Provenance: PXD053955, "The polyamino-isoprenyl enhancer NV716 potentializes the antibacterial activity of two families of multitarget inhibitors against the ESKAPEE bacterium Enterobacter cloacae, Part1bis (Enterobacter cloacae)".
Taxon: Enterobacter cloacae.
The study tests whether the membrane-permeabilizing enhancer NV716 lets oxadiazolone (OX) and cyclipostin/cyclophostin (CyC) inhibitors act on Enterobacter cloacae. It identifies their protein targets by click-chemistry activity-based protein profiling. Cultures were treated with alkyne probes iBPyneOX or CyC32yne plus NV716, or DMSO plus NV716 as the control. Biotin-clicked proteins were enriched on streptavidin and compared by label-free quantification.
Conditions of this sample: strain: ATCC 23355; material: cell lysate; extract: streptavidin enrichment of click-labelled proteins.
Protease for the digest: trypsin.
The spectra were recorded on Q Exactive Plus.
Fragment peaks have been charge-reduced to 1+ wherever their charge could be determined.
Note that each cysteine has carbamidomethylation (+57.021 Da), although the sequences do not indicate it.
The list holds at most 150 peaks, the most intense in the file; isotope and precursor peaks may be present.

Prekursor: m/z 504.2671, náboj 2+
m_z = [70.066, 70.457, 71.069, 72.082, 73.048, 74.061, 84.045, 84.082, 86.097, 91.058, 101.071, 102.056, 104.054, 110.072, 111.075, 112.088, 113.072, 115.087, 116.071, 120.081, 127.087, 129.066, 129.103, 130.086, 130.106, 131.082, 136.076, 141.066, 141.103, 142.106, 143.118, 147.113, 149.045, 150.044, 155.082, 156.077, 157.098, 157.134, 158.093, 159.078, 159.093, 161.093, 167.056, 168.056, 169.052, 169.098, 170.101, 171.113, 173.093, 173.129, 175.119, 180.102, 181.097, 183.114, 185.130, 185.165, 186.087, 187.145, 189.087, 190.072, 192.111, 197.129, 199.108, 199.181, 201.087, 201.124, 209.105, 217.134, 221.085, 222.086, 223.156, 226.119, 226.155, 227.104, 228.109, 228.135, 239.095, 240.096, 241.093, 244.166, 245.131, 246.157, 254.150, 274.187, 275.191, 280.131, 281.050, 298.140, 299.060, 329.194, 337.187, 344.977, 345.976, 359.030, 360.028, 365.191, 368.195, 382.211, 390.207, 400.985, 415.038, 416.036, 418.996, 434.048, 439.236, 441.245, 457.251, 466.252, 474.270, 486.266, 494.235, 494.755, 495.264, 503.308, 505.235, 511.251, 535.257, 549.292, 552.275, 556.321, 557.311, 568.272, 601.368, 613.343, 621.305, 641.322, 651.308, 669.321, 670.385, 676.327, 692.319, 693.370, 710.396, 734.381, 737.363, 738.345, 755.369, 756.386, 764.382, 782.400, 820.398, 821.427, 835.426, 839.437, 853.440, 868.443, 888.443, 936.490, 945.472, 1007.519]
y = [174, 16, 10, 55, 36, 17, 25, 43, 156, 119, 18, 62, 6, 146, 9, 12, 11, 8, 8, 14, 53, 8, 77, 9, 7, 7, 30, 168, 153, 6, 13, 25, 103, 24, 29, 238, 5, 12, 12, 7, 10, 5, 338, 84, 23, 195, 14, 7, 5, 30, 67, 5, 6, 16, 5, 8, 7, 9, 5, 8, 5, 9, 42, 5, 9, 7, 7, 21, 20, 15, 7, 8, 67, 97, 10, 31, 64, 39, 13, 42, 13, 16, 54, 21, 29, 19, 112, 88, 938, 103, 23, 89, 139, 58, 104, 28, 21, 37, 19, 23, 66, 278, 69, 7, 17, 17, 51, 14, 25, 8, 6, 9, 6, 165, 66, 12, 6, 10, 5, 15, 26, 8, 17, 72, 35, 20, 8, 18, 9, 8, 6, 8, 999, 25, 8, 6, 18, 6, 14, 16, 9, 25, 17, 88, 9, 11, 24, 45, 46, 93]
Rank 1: APEPGVQPGR, probability 99%
Modifications: none
Molecular formula: C43H70N14O14
Error: +0.1 ppm
Share of listed intensity explained: 31%
Measured neutral mass: 1006.520 Da
Peaks accounted for:
710.396	y7
169.098	b2
70.066	imm. P
141.103	a2
329.194	y3
298.140	b3
839.437	y8
613.343	y6
175.119	y1
102.056	imm. E
72.082	imm. V
254.150	internal PGV
457.251	y4
936.490	y9
382.211	internal PGVQ
821.427	y8-H2O
84.045	imm. E-H2O
280.131	b3-H2O
101.071	imm. Q
556.321	y5
170.101	b2+i
112.088	imm. R-NH3
158.093	y1-NH3
71.069	imm. P+i
693.370	y7-NH3
495.264	prec-H2O²⁺
142.106	a2+i